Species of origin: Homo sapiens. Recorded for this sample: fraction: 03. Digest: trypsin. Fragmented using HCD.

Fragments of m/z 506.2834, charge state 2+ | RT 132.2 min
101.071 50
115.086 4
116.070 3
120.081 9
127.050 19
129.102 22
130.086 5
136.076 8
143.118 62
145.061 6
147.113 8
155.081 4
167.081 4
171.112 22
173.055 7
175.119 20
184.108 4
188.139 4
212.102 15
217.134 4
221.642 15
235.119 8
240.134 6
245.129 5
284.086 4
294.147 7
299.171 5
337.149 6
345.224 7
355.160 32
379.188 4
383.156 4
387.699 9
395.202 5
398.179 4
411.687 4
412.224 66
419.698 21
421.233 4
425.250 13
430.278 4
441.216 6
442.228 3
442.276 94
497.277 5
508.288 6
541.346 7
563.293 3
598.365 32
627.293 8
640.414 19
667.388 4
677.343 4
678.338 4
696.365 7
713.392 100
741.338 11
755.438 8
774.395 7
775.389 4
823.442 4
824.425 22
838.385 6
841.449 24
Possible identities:
1. GLQN[+0.9840]GVPGLR, probability 99%
Formula: C43H74N14O14 | Theoretical neutral mass: 1010.5509 Da | Mass error: +1.3 ppm | Explained intensity: 55% | Cleavages seen: 7 of 9 | Protein: L-2-hydroxyglutarate dehydrogenase, mitochondrial (L2HGDH, Q9H9P8)
Identified fragments: 101.071 is immonium Q | 143.118 is a_2 | 145.061 is int N[+0.9840]G-CO | 155.081 is int PG | 171.112 is b_2 | 173.055 is int N[+0.9840]G | 175.119 is y_1 | 299.171 is b_3 | 345.224 is y_3 | 421.233 is y_8++ | 425.250 is y_4-NH3 | 442.276 is y_4 | 497.277 is precursor-H2O++ | 541.346 is y_5 | 598.365 is y_6 | 696.365 is y_7-NH3 | 713.392 is y_7 | 824.425 is y_8-NH3 | 841.449 is y_8